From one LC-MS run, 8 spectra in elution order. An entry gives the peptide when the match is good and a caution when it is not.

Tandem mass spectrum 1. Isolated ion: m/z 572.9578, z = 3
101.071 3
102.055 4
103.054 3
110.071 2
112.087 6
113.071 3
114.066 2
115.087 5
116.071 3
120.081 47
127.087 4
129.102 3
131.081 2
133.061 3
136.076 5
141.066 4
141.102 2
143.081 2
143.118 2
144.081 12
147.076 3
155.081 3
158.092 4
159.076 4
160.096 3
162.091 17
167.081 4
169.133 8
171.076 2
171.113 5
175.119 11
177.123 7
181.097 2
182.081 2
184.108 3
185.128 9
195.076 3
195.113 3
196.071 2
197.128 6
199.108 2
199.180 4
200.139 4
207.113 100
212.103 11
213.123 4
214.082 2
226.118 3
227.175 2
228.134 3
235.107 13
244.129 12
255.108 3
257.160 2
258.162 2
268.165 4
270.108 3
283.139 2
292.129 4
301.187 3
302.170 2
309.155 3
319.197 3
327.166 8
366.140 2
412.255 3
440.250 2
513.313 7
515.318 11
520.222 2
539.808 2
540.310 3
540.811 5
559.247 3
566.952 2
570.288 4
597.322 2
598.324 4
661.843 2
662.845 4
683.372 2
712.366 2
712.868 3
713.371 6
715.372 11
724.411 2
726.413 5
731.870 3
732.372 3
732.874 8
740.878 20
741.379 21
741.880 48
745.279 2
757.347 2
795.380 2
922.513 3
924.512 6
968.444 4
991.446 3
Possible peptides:
- SFGTEDRPTPNPVAAR via the M+2 peak | 0.99
Assignments: {"175.119": "y1", "513.313": "y5", "257.160": "y5++", "724.411": "y7", "922.513": "y9", "539.808": "y10++", "597.322": "y11++", "661.843": "y12++", "712.366": "y13++", "740.878": "y14++", "235.107": "b2", "292.129": "b3", "991.446": "b9", "158.092": "y1-NH3", "731.870": "y14-H2O++", "732.372": "y14-NH3++", "207.113": "a2", "268.165": "internal PVA", "309.155": "internal PNP", "102.055": "E immonium", "112.087": "R-NH3 immonium", "120.081": "F immonium", "540.310": "y10++ isotope", "540.811": "y10++ 2nd isotope", "712.868": "y13++ isotope", "713.371": "y13++ 2nd isotope", "732.874": "y14-NH3++ isotope", "741.379": "y14++ isotope", "741.880": "y14++ 2nd isotope"}

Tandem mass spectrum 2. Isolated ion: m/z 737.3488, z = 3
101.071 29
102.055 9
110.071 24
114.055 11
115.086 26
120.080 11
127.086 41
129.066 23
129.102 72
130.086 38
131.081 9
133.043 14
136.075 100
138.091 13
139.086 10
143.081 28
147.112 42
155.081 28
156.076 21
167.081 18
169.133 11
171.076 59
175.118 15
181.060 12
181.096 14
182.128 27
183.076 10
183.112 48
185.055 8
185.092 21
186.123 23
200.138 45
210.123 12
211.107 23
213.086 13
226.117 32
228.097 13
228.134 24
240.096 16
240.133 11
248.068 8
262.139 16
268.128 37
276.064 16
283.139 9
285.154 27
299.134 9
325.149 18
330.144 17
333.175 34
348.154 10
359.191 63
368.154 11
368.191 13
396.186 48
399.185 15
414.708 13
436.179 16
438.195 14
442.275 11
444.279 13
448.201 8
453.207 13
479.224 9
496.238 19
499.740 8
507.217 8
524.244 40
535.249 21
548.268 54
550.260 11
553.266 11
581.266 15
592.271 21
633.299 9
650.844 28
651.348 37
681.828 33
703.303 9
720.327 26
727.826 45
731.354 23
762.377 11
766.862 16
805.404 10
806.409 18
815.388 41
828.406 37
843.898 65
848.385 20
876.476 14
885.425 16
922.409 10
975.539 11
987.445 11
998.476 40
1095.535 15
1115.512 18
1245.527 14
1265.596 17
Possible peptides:
- GAP[+15.9949]GPQGPP[+15.9949]GPP[+15.9949]GPP[+15.9949]GPP[+15.9949]GLDGEK | 0.60
- GAPGP[+15.9949]QGPP[+15.9949]GPP[+15.9949]GPP[+15.9949]GPP[+15.9949]GLDGEK | 0.10
- other | 0.30
Assignments under the best match: {"147.112": "y1", "333.175": "y3", "448.201": "y4", "731.354": "y7", "828.406": "y8", "414.708": "y8++", "885.425": "y9", "998.476": "y10", "499.740": "y10++", "1095.535": "y11", "548.268": "y11++", "1265.596": "y13", "633.299": "y13++", "681.828": "y14++", "766.862": "y16++", "815.388": "y17++", "843.898": "y18++", "129.066": "b2", "299.134": "b4", "396.186": "b5", "524.244": "b6", "581.266": "b7", "848.385": "b10", "1115.512": "b13", "129.102": "y1-H2O", "130.086": "y1-NH3", "507.217": "b6-NH3", "101.071": "a2", "368.191": "a5", "553.266": "a7", "268.128": "internal P[+15.9949]GP", "283.139": "internal GPQ", "325.149": "internal GPP[+15.9949]G", "399.185": "internal P[+15.9949]GLD", "438.195": "internal P[+15.9949]GPP[+15.9949]G", "453.207": "internal P[+15.9949]GPQG", "496.238": "internal PP[+15.9949]GLD", "535.249": "internal PP[+15.9949]GPP[+15.9949]G", "550.260": "internal P[+15.9949]GPQGP", "102.055": "E immonium"}

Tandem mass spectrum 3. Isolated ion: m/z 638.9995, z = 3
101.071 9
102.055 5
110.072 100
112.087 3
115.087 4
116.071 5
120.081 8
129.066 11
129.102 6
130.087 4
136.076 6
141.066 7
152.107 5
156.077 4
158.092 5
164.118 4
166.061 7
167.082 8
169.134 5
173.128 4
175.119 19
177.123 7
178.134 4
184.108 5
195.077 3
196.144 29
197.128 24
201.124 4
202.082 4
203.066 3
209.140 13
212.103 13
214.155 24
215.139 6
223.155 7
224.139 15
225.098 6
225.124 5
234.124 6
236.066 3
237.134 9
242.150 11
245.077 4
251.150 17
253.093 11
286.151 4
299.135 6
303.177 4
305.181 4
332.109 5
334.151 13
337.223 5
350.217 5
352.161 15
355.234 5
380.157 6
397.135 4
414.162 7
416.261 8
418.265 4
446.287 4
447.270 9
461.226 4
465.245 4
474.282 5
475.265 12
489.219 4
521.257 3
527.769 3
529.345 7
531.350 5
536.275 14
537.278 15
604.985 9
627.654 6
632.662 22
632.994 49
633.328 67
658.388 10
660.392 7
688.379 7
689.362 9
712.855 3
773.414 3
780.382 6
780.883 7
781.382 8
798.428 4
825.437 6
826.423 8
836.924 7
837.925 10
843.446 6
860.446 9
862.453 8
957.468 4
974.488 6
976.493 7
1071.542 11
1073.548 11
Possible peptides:
- QLLHVDHPNSDEILQR via the M+1 peak | 0.99
Assignments: {"175.119": "y1", "303.177": "y2", "416.261": "y3", "529.345": "y4", "658.388": "y5", "773.414": "y6", "860.446": "y7", "974.488": "y8", "1071.542": "y9", "536.275": "y9++", "780.382": "y13++", "836.924": "y14++", "242.150": "b2", "355.234": "b3", "843.446": "b7", "158.092": "y1-NH3", "286.151": "y2-NH3", "957.468": "y8-NH3", "224.139": "b2-H2O", "225.124": "b2-NH3", "337.223": "b3-H2O", "474.282": "b4-H2O", "475.265": "b4-NH3", "688.379": "b6-H2O", "689.362": "b6-NH3", "825.437": "b7-H2O", "826.423": "b7-NH3", "101.071": "a1", "214.155": "a2", "632.662": "parent-H2O+++", "632.994": "parent-NH3+++", "184.108": "internal PN-CO", "202.082": "internal NS", "203.066": "internal SD", "209.140": "internal HV-CO", "212.103": "internal PN", "223.155": "internal LH-CO", "225.098": "internal DH-CO", "237.134": "internal HV", "245.077": "internal DE", "251.150": "internal LH", "253.093": "internal DH", "299.135": "internal PNS", "332.109": "internal SDE", "350.217": "internal LHV", "352.161": "internal HVD", "414.162": "internal PNSD", "465.245": "internal LHVD", "489.219": "internal HVDH", "102.055": "E immonium", "110.072": "H immonium", "112.087": "R-NH3 immonium", "633.328": "parent-NH3+++ isotope", "780.883": "y13++ isotope", "781.382": "y13++ 2nd isotope"}

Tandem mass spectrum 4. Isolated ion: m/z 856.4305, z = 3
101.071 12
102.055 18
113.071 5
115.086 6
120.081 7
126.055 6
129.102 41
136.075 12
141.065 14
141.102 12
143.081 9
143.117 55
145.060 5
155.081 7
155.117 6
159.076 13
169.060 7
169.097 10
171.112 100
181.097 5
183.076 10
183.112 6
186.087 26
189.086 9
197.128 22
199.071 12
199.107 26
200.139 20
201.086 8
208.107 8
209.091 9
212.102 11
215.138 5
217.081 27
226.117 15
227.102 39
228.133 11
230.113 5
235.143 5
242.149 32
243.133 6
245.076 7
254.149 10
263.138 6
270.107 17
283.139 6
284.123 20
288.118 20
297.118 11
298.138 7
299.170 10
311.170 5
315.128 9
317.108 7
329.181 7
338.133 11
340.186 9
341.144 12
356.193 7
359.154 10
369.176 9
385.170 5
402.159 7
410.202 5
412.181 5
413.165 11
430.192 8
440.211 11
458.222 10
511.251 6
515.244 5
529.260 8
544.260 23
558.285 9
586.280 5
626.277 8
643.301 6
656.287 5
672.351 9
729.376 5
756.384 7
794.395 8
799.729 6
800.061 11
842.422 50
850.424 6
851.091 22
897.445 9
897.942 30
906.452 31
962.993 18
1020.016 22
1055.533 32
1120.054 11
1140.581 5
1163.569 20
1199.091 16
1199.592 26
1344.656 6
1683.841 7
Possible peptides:
- VAASEANIQPEISGGDKLDKPADEL | 0.99
Assignments: {"544.260": "y5", "672.351": "y6", "1344.656": "y13", "729.376": "y14++", "1683.841": "y16", "842.422": "y16++", "906.452": "y17++", "962.993": "y18++", "1020.016": "y19++", "1055.533": "y20++", "1120.054": "y21++", "1163.569": "y22++", "1199.091": "y23++", "799.729": "y23+++", "171.112": "b2", "242.149": "b3", "329.181": "b4", "458.222": "b5", "529.260": "b6", "643.301": "b7", "756.384": "b8", "243.133": "y2-H2O", "897.445": "y17-H2O++", "897.942": "y17-NH3++", "311.170": "b4-H2O", "440.211": "b5-H2O", "511.251": "b6-H2O", "626.277": "b7-NH3", "143.117": "a2", "850.424": "parent-H2O+++", "115.086": "internal AA-CO", "141.065": "internal AS-H2O", "141.102": "internal PA-CO", "143.081": "internal AA", "145.060": "internal SG", "159.076": "internal AS", "169.097": "internal PA", "183.076": "internal EA-H2O", "186.087": "internal AN", "189.086": "internal SE-CO", "199.071": "internal SE-H2O", "199.107": "internal PE-CO", "200.139": "internal NI-CO", "201.086": "internal EA", "209.091": "internal PE-H2O", "212.102": "internal AAS-H2O", "217.081": "internal SE", "226.117": "internal QP", "227.102": "internal PE", "228.133": "internal NI", "230.113": "internal AAS", "245.076": "internal DE", "270.107": "internal ASE-H2O", "284.123": "internal PAD", "288.118": "internal ASE", "297.118": "internal EAN-H2O", "299.170": "internal ANI", "315.128": "internal EAN", "317.108": "internal SGGD", "340.186": "internal PEI", "356.193": "internal NIQ", "359.154": "internal AASE", "402.159": "internal SEAN", "413.165": "internal PADE", "101.071": "Q immonium", "102.055": "E immonium", "800.061": "y23+++ isotope", "1199.592": "y23++ isotope"}

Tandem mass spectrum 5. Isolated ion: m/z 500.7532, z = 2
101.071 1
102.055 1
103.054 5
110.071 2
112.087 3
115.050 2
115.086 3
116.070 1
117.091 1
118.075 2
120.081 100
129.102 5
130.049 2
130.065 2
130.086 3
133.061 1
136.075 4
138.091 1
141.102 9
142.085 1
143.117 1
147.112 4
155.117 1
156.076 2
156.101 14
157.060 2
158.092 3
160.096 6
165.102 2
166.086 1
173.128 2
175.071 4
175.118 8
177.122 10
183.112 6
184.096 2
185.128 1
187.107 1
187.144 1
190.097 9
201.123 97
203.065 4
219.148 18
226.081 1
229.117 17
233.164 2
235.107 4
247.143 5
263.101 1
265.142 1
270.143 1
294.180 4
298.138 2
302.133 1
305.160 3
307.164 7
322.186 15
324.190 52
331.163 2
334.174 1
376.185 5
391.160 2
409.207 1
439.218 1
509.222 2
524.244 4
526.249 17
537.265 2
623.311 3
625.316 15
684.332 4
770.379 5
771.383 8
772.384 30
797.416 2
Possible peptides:
- DIFVSDFR via the M+2 peak | 0.65
- other | 0.35
Assignments: {"175.118": "y1", "322.186": "y2", "524.244": "y4", "623.311": "y5", "770.379": "y6", "229.117": "b2", "376.185": "b3", "158.092": "y1-NH3", "305.160": "y2-NH3", "201.123": "a2", "175.071": "internal SD-CO", "187.107": "internal VS", "203.065": "internal SD", "219.148": "internal FV-CO", "235.107": "internal DF-CO", "247.143": "internal FV", "263.101": "internal DF", "302.133": "internal VSD", "334.174": "internal FVS", "112.087": "R-NH3 immonium", "120.081": "F immonium", "771.383": "y6 isotope", "772.384": "y6 2nd isotope"}

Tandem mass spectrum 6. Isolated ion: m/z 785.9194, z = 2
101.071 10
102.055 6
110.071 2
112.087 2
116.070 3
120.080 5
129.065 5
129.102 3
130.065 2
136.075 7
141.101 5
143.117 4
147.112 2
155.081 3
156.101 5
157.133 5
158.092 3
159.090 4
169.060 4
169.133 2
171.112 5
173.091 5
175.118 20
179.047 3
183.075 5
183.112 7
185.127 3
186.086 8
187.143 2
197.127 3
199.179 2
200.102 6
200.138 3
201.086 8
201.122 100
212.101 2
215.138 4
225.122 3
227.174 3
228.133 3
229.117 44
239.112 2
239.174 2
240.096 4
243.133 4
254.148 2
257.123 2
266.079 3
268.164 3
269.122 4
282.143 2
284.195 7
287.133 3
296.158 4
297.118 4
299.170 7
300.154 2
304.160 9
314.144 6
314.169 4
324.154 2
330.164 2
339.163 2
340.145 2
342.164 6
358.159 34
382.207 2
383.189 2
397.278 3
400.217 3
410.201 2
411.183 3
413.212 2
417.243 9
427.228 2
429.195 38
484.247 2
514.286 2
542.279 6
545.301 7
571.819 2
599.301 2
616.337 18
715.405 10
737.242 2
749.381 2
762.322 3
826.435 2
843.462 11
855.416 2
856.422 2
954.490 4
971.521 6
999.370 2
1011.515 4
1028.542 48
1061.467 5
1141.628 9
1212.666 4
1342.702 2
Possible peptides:
- DIEAIGQQVAQIER via the M+1 peak | 0.99
Assignments: {"175.118": "y1", "304.160": "y2", "417.243": "y3", "545.301": "y4", "616.337": "y5", "715.405": "y6", "843.462": "y7", "971.521": "y8", "1028.542": "y9", "1141.628": "y10", "1212.666": "y11", "229.117": "b2", "358.159": "b3", "429.195": "b4", "542.279": "b5", "599.301": "b6", "855.416": "b8", "954.490": "b9", "158.092": "y1-NH3", "287.133": "y2-NH3", "400.217": "y3-NH3", "826.435": "y7-NH3", "1011.515": "y9-NH3", "340.145": "b3-H2O", "411.183": "b4-H2O", "201.122": "a2", "330.164": "a3", "514.286": "a5", "143.117": "internal IG-CO", "157.133": "internal AI-CO", "171.112": "internal IG", "173.091": "internal EA-CO", "183.075": "internal EA-H2O", "185.127": "internal AI", "186.086": "internal GQ", "200.102": "internal AQ", "200.138": "internal QV-CO", "201.086": "internal EA", "215.138": "internal IE-CO", "225.122": "internal IE-H2O", "228.133": "internal QV", "243.133": "internal IE", "257.123": "internal QQ", "296.158": "internal IEA-H2O", "299.170": "internal IGQ", "314.144": "internal GQQ", "314.169": "internal IEA", "413.212": "internal GQQV", "427.228": "internal IGQQ", "101.071": "Q immonium", "102.055": "E immonium", "112.087": "R-NH3 immonium", "856.422": "b8 isotope"}

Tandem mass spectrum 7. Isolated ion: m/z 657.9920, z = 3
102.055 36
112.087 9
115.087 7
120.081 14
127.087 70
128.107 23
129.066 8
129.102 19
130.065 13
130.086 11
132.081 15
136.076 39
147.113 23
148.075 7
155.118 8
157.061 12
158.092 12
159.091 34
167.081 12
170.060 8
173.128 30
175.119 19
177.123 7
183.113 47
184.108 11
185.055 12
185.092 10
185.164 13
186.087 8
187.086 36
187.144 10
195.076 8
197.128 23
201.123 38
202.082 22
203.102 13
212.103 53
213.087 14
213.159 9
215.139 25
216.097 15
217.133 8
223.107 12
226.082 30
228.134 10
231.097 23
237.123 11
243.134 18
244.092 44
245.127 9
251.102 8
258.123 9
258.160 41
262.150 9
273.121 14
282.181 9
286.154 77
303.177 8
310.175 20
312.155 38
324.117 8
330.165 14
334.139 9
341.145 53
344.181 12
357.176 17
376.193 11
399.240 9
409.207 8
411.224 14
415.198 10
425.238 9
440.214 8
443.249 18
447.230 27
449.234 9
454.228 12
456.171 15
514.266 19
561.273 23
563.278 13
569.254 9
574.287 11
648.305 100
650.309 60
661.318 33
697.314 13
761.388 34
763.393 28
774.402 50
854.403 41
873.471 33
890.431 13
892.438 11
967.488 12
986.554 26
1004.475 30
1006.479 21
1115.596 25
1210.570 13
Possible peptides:
- VWLDPNEINEISNANSR via the M+1 peak | 0.99
Assignments: {"175.119": "y1", "262.150": "y2", "376.193": "y3", "447.230": "y4", "561.273": "y5", "648.305": "y6", "761.388": "y7", "890.431": "y8", "1004.475": "y9", "286.154": "b2", "399.240": "b3", "514.266": "b4", "854.403": "b7", "967.488": "b8", "1210.570": "b10", "158.092": "y1-NH3", "245.127": "y2-NH3", "258.160": "a2", "273.121": "internal SNA", "312.155": "internal EIS-H2O", "330.165": "internal EIS", "341.145": "internal PNE", "357.176": "internal NEI", "415.198": "internal WLD", "440.214": "internal LDPN", "454.228": "internal PNEI", "456.171": "internal DPNE", "697.314": "internal PNEINE", "102.055": "E immonium", "112.087": "R-NH3 immonium", "159.091": "W immonium"}

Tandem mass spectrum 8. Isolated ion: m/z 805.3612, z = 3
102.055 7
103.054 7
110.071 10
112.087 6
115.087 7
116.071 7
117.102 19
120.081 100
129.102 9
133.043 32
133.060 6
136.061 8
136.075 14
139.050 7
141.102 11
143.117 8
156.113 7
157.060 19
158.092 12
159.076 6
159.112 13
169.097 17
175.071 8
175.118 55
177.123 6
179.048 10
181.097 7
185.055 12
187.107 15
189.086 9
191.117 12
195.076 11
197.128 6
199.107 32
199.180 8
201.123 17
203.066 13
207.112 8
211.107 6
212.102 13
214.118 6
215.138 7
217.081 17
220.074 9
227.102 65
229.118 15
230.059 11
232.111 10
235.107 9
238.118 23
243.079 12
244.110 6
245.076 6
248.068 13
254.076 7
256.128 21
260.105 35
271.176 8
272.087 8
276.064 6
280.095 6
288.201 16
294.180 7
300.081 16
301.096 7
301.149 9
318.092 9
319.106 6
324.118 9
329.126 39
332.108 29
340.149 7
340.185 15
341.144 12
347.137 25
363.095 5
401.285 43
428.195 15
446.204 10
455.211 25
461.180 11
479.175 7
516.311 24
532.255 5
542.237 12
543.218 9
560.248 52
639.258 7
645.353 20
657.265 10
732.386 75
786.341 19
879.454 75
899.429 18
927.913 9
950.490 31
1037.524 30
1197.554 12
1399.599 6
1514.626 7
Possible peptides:
- VC[+57.0215]SVNPEIDSDC[+57.0215]SAFSEDLLR via the M+1 peak | 0.99
Assignments: {"175.118": "y1", "288.201": "y2", "401.285": "y3", "516.311": "y4", "645.353": "y5", "732.386": "y6", "879.454": "y7", "950.490": "y8", "1037.524": "y9", "1197.554": "y10", "1399.599": "y12", "1514.626": "y13", "260.105": "b2", "347.137": "b3", "446.204": "b4", "560.248": "b5", "786.341": "b7", "899.429": "b8", "158.092": "y1-NH3", "271.176": "y2-NH3", "329.126": "b3-H2O", "428.195": "b4-H2O", "542.237": "b5-H2O", "543.218": "b5-NH3", "232.111": "a2", "532.255": "a5", "159.076": "internal SA", "159.112": "internal SV-CO", "169.097": "internal SV-H2O", "175.071": "internal DS-CO", "185.055": "internal DS-H2O", "187.107": "internal SV", "189.086": "internal SE-CO", "199.107": "internal PE-CO", "201.123": "internal ID-CO", "203.066": "internal DS", "207.112": "internal FS-CO", "212.102": "internal NP", "214.118": "internal VN", "217.081": "internal SE", "220.074": "internal C[+57.0215]S-CO", "227.102": "internal PE", "229.118": "internal ID", "230.059": "internal C[+57.0215]S-H2O", "235.107": "internal FS", "245.076": "internal ED", "248.068": "internal C[+57.0215]S", "276.064": "internal DC[+57.0215]", "300.081": "internal DSD-H2O", "301.096": "internal C[+57.0215]SA-H2O", "301.149": "internal SVN", "318.092": "internal DSD", "319.106": "internal C[+57.0215]SA", "332.108": "internal SED", "340.185": "internal PEI", "341.144": "internal NPE", "363.095": "internal SDC[+57.0215]", "455.211": "internal PEID", "461.180": "internal C[+57.0215]SVN", "479.175": "internal FSED", "657.265": "internal PEIDSD", "102.055": "E immonium", "112.087": "R-NH3 immonium", "120.081": "F immonium", "133.043": "C(cam) immonium"}

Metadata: This sample is of Brugia malayi origin. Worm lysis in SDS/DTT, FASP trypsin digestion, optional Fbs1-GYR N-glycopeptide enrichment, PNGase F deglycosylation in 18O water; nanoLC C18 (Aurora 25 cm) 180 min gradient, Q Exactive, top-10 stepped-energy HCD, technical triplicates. Experimental condition: material: microfilariae; time: microfilariae; treatment: PNGase F deglycosylation in 18O water; extract: total tryptic peptides (no enrichment). Cleaved with trypsin. Spectra were acquired by HCD fragmentation; the instrument was Q Exactive.